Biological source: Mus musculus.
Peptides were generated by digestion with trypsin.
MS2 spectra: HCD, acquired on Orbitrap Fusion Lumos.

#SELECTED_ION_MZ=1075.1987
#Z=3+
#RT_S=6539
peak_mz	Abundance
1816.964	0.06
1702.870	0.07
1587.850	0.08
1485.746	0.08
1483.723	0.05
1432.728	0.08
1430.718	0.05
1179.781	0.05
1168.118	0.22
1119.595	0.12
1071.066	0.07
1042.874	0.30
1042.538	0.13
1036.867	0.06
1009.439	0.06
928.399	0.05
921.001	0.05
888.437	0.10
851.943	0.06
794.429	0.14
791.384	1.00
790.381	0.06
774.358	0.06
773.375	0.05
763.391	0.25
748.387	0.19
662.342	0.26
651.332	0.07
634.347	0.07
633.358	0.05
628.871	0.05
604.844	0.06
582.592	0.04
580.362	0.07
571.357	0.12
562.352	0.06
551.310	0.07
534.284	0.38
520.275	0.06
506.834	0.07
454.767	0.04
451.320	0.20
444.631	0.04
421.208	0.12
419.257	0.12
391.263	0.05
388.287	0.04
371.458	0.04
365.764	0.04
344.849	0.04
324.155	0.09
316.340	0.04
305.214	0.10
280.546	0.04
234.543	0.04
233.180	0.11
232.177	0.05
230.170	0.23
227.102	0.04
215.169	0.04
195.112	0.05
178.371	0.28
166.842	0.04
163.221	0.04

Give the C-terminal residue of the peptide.
It is lysine (K).

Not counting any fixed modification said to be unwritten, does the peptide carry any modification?
Yes. Modification list: a TMTpro tag on the N-terminus, phosphorylation on S13, a TMTpro tag on K17 and a TMTpro tag on K19.

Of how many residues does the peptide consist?
19 amino acid residues.

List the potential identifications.
(tmtpro)-NDQEPPPEVLDFS(ph)DDEK(tmtpro)EK(tmtpro)
Confidence in the match: confident, 99%

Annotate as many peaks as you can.
451.320 is y1, 580.362 is y2, 506.834 is y3²⁺, 571.357 is y4²⁺, 628.871 is y5²⁺, 419.257 is b1, 534.284 is b2, 662.342 is b3, 791.384 is b4, 888.437 is b5, 562.352 is y2-H2O, 1587.850 is y8-H3PO4, 794.429 is y8-H3PO4²⁺, 1702.870 is y9-H3PO4, 851.943 is y9-H3PO4²⁺, 1071.066 is y13-H3PO4²⁺, 1119.595 is y14-H3PO4²⁺, 1168.118 is y15-H3PO4²⁺, 773.375 is b4-H2O, 774.358 is b4-NH3, 391.263 is a1, 634.347 is a3, 763.391 is a4, 1042.538 is precursor-H3PO4³⁺, 195.112 is int(PP), 227.102 is int(EP), 324.155 is int(EPP), 421.208 is int(EPPP), 520.275 is int(PPPEV), 633.358 is int(PPPEVL), 651.332 is int(PPEVLD), 305.214 is whole tag, 1042.874 is precursor-H3PO4³⁺ iso1

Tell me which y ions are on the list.
y1, y2, y3, y4 and y5.

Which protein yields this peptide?
H/ACA ribonucleoprotein complex non-core subunit NAF1 (Naf1, Q3UMQ8), residues 296 to 314.

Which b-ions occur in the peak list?
b1, b2, b3, b4 and b5.